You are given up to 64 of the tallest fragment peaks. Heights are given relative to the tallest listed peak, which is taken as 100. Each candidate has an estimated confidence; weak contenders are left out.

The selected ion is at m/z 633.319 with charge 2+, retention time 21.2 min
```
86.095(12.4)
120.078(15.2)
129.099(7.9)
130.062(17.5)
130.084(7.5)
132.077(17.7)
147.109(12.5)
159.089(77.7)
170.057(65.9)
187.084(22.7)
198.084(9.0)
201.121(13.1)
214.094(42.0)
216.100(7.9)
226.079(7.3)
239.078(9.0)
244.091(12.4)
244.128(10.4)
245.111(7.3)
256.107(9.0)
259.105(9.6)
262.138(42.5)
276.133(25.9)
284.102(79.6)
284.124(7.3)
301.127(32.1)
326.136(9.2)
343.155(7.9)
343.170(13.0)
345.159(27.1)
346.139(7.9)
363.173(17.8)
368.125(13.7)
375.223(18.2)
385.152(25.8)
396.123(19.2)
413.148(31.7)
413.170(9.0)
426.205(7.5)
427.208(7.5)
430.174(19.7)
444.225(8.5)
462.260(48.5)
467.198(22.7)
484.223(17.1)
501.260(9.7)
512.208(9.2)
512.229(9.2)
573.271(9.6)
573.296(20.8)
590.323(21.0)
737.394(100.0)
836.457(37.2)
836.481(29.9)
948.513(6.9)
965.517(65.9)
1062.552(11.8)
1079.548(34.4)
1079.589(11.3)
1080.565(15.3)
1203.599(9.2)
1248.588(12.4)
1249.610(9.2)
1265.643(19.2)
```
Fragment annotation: 262.138 y2 +DK, 375.223 y3 +I, 462.260 y4 +S, 590.323 y5 +Q, 737.394 y6 +F, 836.457 y7 +V, 965.517 y8 +E, 1079.548 y9 +N, 301.127 b2 +WN, 430.174 b3 +E, 130.084 y1-NH3, 244.128 y2-H2O, 245.111 y2-NH3, 573.296 y5-NH3, 284.102 b2-NH3, 413.148 b3-NH3, 512.208 b4-NH3, 216.100 int QS, 86.095 immonium L/I, 120.078 immonium F, 159.089 immonium W
Sequences that fit:
* WNEVFQSIDK	0.99
PTMs: none
Cleavages seen: 8 of 9
Residues whose order the peaks leave open: D9-K10

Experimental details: Origin (species): Schistosoma haematobium. Sample details: run type: fraction series; strain: Egyptian strain; extract: OFFGEL fraction, trypsin digest; fraction: 3. Enzyme used for proteolysis: trypsin. Acquisition was done on TripleTOF 5600.